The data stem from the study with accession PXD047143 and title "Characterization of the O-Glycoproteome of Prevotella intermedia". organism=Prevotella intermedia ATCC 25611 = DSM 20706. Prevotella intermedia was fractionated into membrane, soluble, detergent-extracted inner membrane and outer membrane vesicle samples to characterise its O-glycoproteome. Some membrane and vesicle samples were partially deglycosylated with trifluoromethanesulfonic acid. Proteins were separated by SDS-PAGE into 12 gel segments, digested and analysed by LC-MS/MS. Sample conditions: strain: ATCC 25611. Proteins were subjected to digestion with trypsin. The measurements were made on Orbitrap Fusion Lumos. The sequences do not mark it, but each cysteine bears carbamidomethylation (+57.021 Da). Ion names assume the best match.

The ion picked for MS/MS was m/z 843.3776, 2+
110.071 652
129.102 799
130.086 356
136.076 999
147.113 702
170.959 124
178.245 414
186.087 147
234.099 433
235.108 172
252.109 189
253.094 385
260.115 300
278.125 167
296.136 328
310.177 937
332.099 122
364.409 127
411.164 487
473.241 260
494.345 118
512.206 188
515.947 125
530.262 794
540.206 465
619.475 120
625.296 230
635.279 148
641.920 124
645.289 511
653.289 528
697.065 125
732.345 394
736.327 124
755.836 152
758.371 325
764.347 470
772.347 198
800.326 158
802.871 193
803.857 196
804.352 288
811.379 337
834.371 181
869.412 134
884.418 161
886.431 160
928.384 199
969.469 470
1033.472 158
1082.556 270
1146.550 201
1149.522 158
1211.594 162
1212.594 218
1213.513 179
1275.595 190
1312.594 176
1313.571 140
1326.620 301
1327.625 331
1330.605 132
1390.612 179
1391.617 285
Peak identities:
mz,ion
147.113,y1 +K
310.177,y2 +Y
473.241,y3 +Y
530.262,y4 +G
645.289,y5 +N[Deamidated]
758.371,y6 +L
886.431,y7 +Q
1033.472,y8 +M[Oxidation]
1146.550,y9 +L
1275.595,y10 +E
1390.612,y11 +D
764.347,y12++ +H
296.136,b3 +GTH
411.164,b4 +D
540.206,b5 +E
653.289,b6 +L
800.326,b7 +M[Oxidation]
928.384,b8 +Q
1213.513,b11 +LN[Deamidated]G
129.102,y1-H2O
130.086,y1-NH3
869.412,y7-NH3
969.469,y8-CH4SO
1082.556,y9-CH4SO
1211.594,y10-CH4SO
1326.620,y11-CH4SO
732.345,y12-CH4SO++
755.836,y12-NH3++
278.125,b3-H2O
635.279,b6-H2O
736.327,b7-CH4SO
1149.522,b11-CH4SO
625.296,a6
811.379,precursor-CH4SO++
834.371,precursor-H2O++
253.094,int HD
110.071,Imm-H
136.076,Imm-Y
1212.594,y10-CH4SO M+1
1327.625,y11-CH4SO M+1
1391.617,y11 M+1
Potential peptides: {"GTHDELM[Oxidation]QLN[Deamidated]GYYK": "99%"}
Modifications: oxidation on M7 and deamidation on N10 | Elemental formula: C73H108N18O26S | Bonds covered: 12 of 13 | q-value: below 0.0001 | Order not shown by the fragments: G1-T2